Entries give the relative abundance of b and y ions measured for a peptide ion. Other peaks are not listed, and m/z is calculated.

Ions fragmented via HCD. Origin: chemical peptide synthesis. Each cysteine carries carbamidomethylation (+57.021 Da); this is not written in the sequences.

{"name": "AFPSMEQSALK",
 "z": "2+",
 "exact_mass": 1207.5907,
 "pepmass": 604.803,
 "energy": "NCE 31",
 "mz_array": [147.113,219.113,260.197,331.234,403.707,418.266,447.223,495.750,546.325,569.284,675.367,806.408,893.440,990.492],
 "intensity_array": [52,63,24,17,5,30,6,999,51,22,88,178,350,372],
 "ion": ["y1","b2","y2","y3","y7(2+)","y4","y8(2+)","y9(2+)","y5","y10(2+)","y6","y7","y8","y9"]}

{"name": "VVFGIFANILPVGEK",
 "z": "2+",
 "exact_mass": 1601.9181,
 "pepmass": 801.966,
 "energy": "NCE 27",
 "mz_array": [147.113,199.144,276.155,333.177,346.213,403.234,432.245,435.258,470.777,516.318,529.298,544.311,600.853,629.364,642.382,663.386,702.898,734.424,752.432,755.466,848.466,869.509,940.546,961.551,1074.635,1087.615,1200.699,1257.720,1404.789,1503.857],
 "intensity_array": [32,377,11,154,72,375,27,2,1,165,999,33,16,6,342,47,107,32,6,115,33,265,354,64,23,690,76,182,157,4],
 "ion": ["y1","b2","y2","y3","b3","b4","y4","y8(2+)","y9(2+)","b5","y5","y10(2+)","y11(2+)","y12(2+)","y6","b6","y13(2+)","b7","y14(2+)","y7","b8","y8","y9","b9","b10","y10","y11","y12","y13","y14"]}

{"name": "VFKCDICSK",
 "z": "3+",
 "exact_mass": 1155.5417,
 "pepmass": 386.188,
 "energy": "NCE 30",
 "mz_array": [147.113,234.145,325.652,391.662,394.175,455.710,507.260,529.244,622.286,650.297,782.317,910.412],
 "intensity_array": [81,157,9,8,392,439,210,254,175,41,999,58],
 "ion": ["y1","y2","b5(2+)","y6(2+)","y3","y7(2+)","y4","y8(2+)","y5","b5","y6","y7"]}

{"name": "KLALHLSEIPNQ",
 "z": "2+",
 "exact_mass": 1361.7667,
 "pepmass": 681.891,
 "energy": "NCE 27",
 "mz_array": [147.076,242.186,261.119,313.223,358.172,426.307,446.766,471.256,503.308,551.835,563.366,608.856,676.450,687.331,763.482,800.415,892.525,937.474,1005.609,1050.558,1102.662,1121.595,1216.705],
 "intensity_array": [239,8,110,13,999,27,23,43,55,47,55,72,87,15,18,10,146,22,790,7,19,13,59],
 "ion": ["y1","b2","y2","b3","y3","b4","b8(2+)","y4","b9(2+)","b10(2+)","b5","b11(2+)","b6","y6","b7","y7","b8","y8","b9","y9","b10","y10","b11"]}

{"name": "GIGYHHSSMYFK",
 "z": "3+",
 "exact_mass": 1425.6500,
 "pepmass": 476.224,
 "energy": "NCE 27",
 "mz_array": [147.113,171.113,228.134,294.181,333.161,376.677,420.193,450.208,485.714,518.737,528.257,567.245,588.285,600.269,628.779,665.315,675.317,685.322,762.349,899.408,970.420,1036.467,1133.483],
 "intensity_array": [67,85,12,75,5,4,9,42,7,235,3,9,15,39,999,5,28,6,92,131,6,11,4],
 "ion": ["y1","b2","b3","y2","b6(2+)","b7(2+)","b8(2+)","y7(2+)","b9(2+)","y8(2+)","b5","b10(2+)","y4","y9(2+)","y10(2+)","b6","y5","y11(2+)","y6","y7","b9","y8","b10"]}

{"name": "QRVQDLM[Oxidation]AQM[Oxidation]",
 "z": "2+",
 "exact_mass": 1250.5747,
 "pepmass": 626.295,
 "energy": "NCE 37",
 "mz_array": [166.053,285.167,294.112,314.164,365.149,370.706,384.235,444.224,512.294,627.321,740.405,887.440,958.477,1086.536],
 "intensity_array": [608,106,103,102,47,89,52,61,151,999,541,209,119,35],
 "ion": ["y1","b2","y2","b5(2+)","y3","b6(2+)","b3","b7(2+)","b4","b5","b6","b7","b8","b9"]}

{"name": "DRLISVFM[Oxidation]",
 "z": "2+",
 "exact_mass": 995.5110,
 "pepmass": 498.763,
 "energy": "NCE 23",
 "mz_array": [166.053,272.135,313.122,342.706,385.219,412.190,416.240,441.249,498.303,499.222,585.336,612.306,684.404,725.390,831.472],
 "intensity_array": [864,17,975,5,22,53,26,3,411,192,112,11,975,7,999],
 "ion": ["y1","b2","y2","b6(2+)","b3","y3","b7(2+)","y7(2+)","b4","y4","b5","y5","b6","y6","b7"]}

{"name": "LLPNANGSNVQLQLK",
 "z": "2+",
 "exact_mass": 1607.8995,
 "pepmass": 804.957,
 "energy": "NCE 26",
 "mz_array": [147.113,227.175,260.197,324.228,388.255,501.340,509.308,550.807,586.325,623.351,629.398,643.347,691.873,728.466,748.415,767.405,842.509,929.541,980.516,986.563,1100.606,1108.575,1171.643,1221.659,1285.686,1349.717,1382.739,1462.801],
 "intensity_array": [13,26,25,1,23,24,9,2,3,4,26,8,999,12,30,1,17,17,2,45,55,2,43,1,19,2,49,1],
 "ion": ["y1","b2","y2","b3","y3","y4","b5","y10(2+)","y11(2+)","b6","y5","y12(2+)","y13(2+)","y6","y14(2+)","b8","y7","y8","b10","y9","y10","b11","y11","b12","y12","b13","y13","b14"]}